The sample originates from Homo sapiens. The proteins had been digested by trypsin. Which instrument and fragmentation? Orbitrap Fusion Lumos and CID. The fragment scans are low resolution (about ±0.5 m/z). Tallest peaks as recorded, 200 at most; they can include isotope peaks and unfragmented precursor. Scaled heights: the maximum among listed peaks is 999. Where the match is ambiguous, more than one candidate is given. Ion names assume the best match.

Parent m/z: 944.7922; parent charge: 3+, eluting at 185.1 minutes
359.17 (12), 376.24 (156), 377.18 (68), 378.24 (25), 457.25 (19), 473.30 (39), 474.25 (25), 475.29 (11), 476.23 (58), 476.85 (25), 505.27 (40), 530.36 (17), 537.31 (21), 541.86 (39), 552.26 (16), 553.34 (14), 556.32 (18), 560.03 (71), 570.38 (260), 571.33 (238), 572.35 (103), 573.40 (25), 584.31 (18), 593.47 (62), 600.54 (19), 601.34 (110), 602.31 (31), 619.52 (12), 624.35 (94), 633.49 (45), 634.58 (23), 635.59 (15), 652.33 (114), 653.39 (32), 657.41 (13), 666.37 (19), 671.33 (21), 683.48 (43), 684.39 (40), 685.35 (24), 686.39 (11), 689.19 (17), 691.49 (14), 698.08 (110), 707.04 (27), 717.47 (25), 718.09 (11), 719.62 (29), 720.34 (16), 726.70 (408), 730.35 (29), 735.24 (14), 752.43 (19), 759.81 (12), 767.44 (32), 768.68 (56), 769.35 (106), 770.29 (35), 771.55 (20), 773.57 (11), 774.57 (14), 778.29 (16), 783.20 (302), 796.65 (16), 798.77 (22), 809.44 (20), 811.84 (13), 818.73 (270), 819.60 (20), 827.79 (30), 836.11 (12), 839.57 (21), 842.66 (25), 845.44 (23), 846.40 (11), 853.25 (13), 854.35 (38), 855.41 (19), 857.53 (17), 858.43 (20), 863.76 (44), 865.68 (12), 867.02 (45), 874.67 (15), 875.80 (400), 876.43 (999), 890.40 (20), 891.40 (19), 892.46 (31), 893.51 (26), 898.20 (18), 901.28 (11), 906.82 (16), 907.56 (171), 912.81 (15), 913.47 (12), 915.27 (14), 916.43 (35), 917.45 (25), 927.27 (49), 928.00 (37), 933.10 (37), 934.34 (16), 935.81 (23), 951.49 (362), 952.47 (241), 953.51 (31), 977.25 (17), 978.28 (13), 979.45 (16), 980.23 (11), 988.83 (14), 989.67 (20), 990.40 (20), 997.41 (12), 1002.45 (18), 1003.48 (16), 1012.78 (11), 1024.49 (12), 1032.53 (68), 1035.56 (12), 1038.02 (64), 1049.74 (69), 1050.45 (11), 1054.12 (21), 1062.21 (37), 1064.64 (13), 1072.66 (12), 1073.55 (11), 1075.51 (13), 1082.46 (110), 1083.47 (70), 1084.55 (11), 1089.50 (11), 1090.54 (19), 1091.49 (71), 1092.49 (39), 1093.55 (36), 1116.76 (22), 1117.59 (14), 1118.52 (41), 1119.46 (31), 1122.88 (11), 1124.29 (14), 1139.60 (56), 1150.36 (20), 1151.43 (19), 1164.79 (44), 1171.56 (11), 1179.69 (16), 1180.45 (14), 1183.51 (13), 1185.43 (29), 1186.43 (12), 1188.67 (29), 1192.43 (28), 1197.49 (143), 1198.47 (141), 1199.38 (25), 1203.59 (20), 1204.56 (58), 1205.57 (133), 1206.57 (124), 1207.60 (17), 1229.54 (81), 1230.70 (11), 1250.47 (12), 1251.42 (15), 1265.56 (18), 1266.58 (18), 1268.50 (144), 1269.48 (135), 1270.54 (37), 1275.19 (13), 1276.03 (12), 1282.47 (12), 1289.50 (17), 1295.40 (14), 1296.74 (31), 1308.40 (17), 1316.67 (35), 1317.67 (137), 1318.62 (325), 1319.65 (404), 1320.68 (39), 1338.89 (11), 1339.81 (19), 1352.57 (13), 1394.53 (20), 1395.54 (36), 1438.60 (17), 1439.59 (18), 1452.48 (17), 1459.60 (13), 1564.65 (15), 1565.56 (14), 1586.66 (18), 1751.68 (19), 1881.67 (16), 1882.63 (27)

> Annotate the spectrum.
376.24 (y(1)); 476.23 (y(6)++); 505.27 (y(2)); 601.34 (b(3)); 602.31 (b(3) M+1); 624.35 (b(9)-H2O++); 652.33 (y(3)); 653.39 (y(3) M+1); 698.08 (b(10)++); 726.70 (b(11)++); 767.44 (y(4)); 783.20 (b(12)++); 818.73 (b(13)++); 845.44 (b(5)); 846.40 (b(5) M+1); 854.35 (y(5)); 855.41 (y(5) M+1); 875.80 (b(14)++); 916.43 (b(6)); 917.45 (b(6) M+1); 951.49 (y(6)); 952.47 (y(6) M+1); 1082.46 (y(7)); 1083.47 (y(7) M+1); 1118.52 (b(8)); 1119.46 (b(8) M+1); 1197.49 (y(8)); 1229.54 (b(20)++); 1268.50 (y(9)); 1269.48 (y(9) M+1)

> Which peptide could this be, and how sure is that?
(+229.16)-HYAPFASDFEGIADMPSDFEK(+229.16)
ID confidence: high

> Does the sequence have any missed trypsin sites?
There are none.

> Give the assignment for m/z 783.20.
The ion b(12)++ gives the peak at m/z 783.20; it corresponds to the first 12 residues (HYAPFASDFEGI), charge 2+.

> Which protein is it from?
5'-3' exoribonuclease 2 (XRN2, Q9H0D6), residues 567 to 587.